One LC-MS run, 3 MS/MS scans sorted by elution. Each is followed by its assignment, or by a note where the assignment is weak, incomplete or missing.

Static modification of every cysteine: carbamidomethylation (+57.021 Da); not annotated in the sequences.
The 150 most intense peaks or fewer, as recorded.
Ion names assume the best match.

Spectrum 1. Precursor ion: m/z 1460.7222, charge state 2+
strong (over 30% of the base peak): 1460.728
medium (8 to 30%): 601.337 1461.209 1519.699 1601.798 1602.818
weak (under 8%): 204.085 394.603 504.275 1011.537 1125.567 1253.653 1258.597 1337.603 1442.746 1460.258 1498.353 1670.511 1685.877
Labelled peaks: 504.275 y4, 601.337 y5 +P, 1125.567 b10, 1253.653 b11 +K
First choice: HTEAPLYVVDKPVPEESEGPGSPPPYK as its M+1 isotope, 60%
Observed mass: 2919.430 Da (M+1 peak)

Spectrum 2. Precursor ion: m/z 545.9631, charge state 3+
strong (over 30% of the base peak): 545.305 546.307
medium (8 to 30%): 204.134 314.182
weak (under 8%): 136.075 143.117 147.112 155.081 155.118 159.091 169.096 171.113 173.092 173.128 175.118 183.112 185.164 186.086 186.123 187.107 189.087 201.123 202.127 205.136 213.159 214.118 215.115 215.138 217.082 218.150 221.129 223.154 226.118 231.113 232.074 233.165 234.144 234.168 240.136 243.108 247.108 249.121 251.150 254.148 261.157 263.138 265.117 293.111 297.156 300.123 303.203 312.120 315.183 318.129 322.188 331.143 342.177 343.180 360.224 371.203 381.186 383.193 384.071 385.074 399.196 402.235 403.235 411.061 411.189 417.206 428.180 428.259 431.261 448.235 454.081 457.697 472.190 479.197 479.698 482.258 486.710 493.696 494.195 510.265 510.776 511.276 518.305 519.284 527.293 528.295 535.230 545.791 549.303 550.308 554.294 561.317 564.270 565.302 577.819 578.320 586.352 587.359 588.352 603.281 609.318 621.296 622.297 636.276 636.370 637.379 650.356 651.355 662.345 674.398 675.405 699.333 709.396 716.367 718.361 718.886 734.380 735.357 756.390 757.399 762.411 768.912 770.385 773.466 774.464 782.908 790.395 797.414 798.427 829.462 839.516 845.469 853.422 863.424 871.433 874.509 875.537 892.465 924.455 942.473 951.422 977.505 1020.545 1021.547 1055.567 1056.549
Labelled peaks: 175.118 y1 +R, 564.270 y6, 621.296 y7 +G, 734.380 y8 +L, 871.433 y9 +H, 942.473 y10 +A, 1055.567 y11 +L, 577.819 y12++ +V, 768.912 y16++, 201.123 b2 +VT, 383.193 b4 +AE(-h2o), 482.258 b5 +V, 603.281 y7-H2O, 716.367 y8-H2O, 853.422 y9-H2O, 924.455 y10-H2O, 519.284 y11-H2O++, 183.112 b2-H2O, 254.148 b3-H2O, 173.128 a2, 202.127 b2 13C, 578.320 y12++ 13C, 622.297 y7 13C
First choice: VTAE(-h2o)VVLAHLGGGSTSR, 30%
Observed mass: 1634.867 Da

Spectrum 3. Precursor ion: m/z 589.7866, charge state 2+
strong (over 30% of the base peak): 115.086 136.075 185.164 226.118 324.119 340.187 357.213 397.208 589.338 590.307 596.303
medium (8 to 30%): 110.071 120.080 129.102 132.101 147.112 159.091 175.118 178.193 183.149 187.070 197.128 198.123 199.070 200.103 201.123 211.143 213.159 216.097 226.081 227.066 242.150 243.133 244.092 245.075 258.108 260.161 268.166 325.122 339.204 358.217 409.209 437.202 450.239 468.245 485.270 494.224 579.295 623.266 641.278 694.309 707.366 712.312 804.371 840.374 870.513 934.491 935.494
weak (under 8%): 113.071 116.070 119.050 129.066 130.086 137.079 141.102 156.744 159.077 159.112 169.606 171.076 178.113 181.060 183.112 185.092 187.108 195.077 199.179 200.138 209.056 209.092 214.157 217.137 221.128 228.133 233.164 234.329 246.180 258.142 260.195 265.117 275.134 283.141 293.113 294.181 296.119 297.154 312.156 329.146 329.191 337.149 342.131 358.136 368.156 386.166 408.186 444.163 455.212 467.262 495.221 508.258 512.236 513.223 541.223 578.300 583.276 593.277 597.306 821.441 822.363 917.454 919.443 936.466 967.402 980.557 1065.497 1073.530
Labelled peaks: nothing assigned
First choice: none found
Observed mass: 1177.559 Da

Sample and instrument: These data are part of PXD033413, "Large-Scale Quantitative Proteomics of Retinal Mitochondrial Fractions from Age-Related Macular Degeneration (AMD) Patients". The material is from Homo sapiens. Proteins were proteolysed with trypsin. Acquired on Orbitrap Fusion Lumos.